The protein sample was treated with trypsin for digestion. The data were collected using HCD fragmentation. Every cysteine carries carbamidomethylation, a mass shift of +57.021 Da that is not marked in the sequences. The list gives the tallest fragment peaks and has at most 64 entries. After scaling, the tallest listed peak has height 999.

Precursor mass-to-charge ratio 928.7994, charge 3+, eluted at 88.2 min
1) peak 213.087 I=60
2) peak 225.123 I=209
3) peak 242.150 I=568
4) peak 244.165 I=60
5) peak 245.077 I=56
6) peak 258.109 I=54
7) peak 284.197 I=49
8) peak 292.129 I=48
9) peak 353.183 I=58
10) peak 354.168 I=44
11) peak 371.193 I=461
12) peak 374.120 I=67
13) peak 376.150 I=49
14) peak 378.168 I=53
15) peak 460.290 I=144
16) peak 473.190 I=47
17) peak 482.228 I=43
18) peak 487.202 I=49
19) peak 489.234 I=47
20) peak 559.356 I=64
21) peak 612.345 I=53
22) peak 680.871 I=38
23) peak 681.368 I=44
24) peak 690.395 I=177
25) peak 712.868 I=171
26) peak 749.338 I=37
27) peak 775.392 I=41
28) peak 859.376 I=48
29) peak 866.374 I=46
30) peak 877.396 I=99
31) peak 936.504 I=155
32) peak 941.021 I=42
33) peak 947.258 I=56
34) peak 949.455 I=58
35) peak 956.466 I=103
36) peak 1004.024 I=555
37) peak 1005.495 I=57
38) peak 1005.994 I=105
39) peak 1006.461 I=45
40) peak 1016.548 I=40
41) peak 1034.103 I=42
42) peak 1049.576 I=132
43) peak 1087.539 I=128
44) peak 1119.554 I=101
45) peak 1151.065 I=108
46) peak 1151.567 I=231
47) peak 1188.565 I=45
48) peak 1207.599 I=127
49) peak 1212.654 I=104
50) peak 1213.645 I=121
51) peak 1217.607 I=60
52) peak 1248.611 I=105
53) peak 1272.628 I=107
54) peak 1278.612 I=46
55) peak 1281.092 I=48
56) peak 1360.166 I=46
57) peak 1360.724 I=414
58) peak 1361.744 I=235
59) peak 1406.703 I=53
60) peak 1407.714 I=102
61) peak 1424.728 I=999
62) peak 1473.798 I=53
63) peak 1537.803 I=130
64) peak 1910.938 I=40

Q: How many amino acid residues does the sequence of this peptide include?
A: Number of residues: 24.

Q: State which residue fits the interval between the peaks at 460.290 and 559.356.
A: A gap of 99.066 fits valine (V), residue mass 99.068.

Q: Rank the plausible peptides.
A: LQELGAYVDEELPDYIM[Oxidation]VMVANKK
Confidence in the match: 0.95

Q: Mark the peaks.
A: 460.29 = y(4)+ | 559.36 = y(5)+ | 690.40 = y(6)+ | 936.50 = y(8)+ | 1049.58 = y(9)+ | 1212.65 = y(10)+ | 1424.73 = y(12)+ | 712.87 = y(12)++ | 1537.80 = y(13)+ | 1910.94 = y(16)+ | 1005.50 = y(17)++ | 1151.07 = y(20)++ | 1207.60 = y(21)++ | 242.15 = b(2)+ | 371.19 = b(3)+ | 612.35 = b(6)+ | 775.39 = b(7)+ | 1360.72 = y(12)-CH4SO+ | 1406.70 = y(12)-H2O+ | 1407.71 = y(12)-NH3+ | 680.87 = y(12)-CH4SO++ | 225.12 = b(2)-NH3+ | 353.18 = b(3)-H2O+ | 354.17 = b(3)-NH3+ | 213.09 = int. PD | 245.08 = int. DE | 258.11 = int. QE | 292.13 = int. GAY | 374.12 = int. DEE | 376.15 = int. PDY | 378.17 = int. YVD | 473.19 = int. VDEE | 487.20 = int. DEEL | 489.23 = int. LPDY | 681.37 = y(12)-CH4SO++ M+1 | 1005.99 = y(17)++ M+1 | 1151.57 = y(20)++ M+1